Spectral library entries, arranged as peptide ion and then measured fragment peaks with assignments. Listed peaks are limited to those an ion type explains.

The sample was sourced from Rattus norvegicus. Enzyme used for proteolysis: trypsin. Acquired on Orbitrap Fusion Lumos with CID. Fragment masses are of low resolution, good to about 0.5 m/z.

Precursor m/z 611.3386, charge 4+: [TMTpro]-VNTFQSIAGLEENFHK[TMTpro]
425.39 [0.03] "y4++", 451.34 [0.05] "y1", 489.95 [0.08] "y5++",
491.49 [0.13] "b6++", 583.44 [0.57] "b8++", 602.76 [0.08] "b9-H2O++ or y13-H2O+++",
619.34 [0.07] "b3", 639.31 [0.60] "y8++", 668.48 [0.10] "b10++",
675.02 [1.00] "y9++", 731.56 [0.12] "y10++", 766.40 [0.06] "b4",
775.18 [0.19] "y11++", 838.89 [0.11] "y12++"
Confidence in the match: very strong

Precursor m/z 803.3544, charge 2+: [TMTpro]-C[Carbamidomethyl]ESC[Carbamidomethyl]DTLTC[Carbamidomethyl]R
419.15 [0.10] "y3-NH3", 465.35 [0.10] "b1", 594.42 [0.20] "b2",
650.33 [1.00] "y5", 681.33 [0.09] "b3", 956.36 [0.87] "b5",
1012.62 [0.17] "y8", 1170.58 [0.08] "b7"
Confidence in the match: very strong

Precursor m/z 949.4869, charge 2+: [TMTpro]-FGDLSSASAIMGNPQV
343.20 [0.57] "y3", 452.22 [0.05] "b1", 457.26 [0.06] "y4",
514.28 [0.13] "y5", 627.34 [0.10] "y6-H2O", 645.28 [0.51] "y6",
646.16 [0.07] "y6 isotope", 737.38 [0.09] "b4", 758.38 [0.21] "y7",
824.50 [0.09] "b5", 829.41 [0.07] "y8", 911.53 [0.06] "b6",
916.48 [0.20] "y9", 917.49 [0.06] "y9 isotope", 940.74 [0.38] "precursor-H2O++",
982.54 [0.17] "b7", 1069.55 [0.09] "b8", 1074.55 [0.05] "y11",
1140.59 [0.23] "b9", 1253.70 [0.84] "b10", 1254.71 [0.09] "b10 isotope",
1384.74 [0.43] "b11", 1385.74 [0.07] "b11 isotope", 1441.76 [0.08] "b12",
1538.76 [0.14] "b13-NH3", 1555.82 [1.00] "b13", 1556.78 [0.17] "b13 isotope"
Confidence in the match: very strong